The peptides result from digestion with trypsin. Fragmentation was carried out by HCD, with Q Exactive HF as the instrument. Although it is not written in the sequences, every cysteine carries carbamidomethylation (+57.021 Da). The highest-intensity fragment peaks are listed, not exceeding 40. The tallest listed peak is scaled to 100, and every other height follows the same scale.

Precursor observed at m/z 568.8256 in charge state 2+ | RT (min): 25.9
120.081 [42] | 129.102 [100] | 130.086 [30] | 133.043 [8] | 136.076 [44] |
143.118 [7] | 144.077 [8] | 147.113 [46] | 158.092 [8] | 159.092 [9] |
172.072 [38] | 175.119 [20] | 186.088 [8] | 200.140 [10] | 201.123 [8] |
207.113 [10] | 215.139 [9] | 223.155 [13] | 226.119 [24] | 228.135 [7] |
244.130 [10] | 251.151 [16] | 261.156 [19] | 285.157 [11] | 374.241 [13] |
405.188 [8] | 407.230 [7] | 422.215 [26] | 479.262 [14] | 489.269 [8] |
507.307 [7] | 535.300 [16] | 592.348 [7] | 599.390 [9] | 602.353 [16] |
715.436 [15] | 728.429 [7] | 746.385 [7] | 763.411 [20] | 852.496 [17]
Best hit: NGIHIIDLNK (confident, 99%)
Chemical formula: C50H85N15O15
Error: +1.5 ppm
Explained intensity: 68%
Backbone bonds with an ion: 8 of 9
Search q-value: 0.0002
Order taken from the database: N1-G2
Fragment ions: {"129.10": "y(1)-H2O", "130.09": "y(1)-NH3", "144.08": "a(2)", "147.11": "y(1)", "172.07": "b(2)", "200.14": "int LN-CO", "223.16": "int IH-CO", "228.14": "int LN", "244.13": "y(2)-NH3", "251.15": "int IH", "261.16": "y(2)", "285.16": "b(3)", "374.24": "y(3)", "405.19": "b(4)-NH3", "422.22": "b(4)", "479.26": "int HIID", "489.27": "y(4)", "507.31": "a(5)", "535.30": "b(5)", "602.35": "y(5)", "715.44": "y(6)", "746.39": "b(7)-NH3", "763.41": "b(7)", "852.50": "y(7)"}